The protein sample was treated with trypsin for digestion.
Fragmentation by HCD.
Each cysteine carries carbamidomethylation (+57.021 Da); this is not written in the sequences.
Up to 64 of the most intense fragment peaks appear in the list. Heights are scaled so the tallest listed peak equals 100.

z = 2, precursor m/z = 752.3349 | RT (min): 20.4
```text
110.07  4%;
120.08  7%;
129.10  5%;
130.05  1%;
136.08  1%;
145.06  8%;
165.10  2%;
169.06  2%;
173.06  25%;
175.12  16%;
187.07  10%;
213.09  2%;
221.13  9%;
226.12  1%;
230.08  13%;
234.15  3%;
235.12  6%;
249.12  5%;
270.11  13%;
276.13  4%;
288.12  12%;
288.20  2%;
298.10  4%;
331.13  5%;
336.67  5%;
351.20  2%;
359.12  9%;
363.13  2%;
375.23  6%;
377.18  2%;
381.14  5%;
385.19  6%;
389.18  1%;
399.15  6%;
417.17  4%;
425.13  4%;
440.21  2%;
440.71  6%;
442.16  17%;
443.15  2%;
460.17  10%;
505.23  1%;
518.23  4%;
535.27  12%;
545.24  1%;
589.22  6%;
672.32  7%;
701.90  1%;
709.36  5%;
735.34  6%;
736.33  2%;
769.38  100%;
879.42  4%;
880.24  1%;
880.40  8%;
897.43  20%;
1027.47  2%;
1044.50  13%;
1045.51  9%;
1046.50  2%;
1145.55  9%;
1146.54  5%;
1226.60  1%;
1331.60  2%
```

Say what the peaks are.
769.38 [y6], 173.06 [b1], 897.43 [y7], 442.16 [b4-H2O], 175.12 [y1], 1044.50 [y8], 270.11 [int(GET-H2O)], 230.08 [b2], 535.27 [y4], 288.12 [int(GET)], 187.07 [int(GE)], 460.17 [b4], 221.13 [int(TF-CO)], 1145.55 [y9], 359.12 [b3], 880.40 [y7-NH3], 145.06 [a1], 120.08 [F immonium], 672.32 [y5], 589.22 [b5-H2O], 385.19 [y6++], 440.71 [y7-NH3++], 375.23 [y3], 235.12 [int(PH)], 249.12 [int(TF)], 331.13 [a3], 276.13 [int(FQ)], 110.07 [H immonium], 879.42 [y7-H2O], 377.18 [int(TFQ)], 1027.47 [y8-NH3], 440.21 [y7-H2O++], 169.06 [int(GE-H2O)], 288.20 [y2], 226.12 [int(QP)]

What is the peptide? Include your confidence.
{"(carb)-EGETFQPHCSIR": "99%"}

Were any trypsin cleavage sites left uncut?
No missed sites.

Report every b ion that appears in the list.
b1, b2, b3 and b4.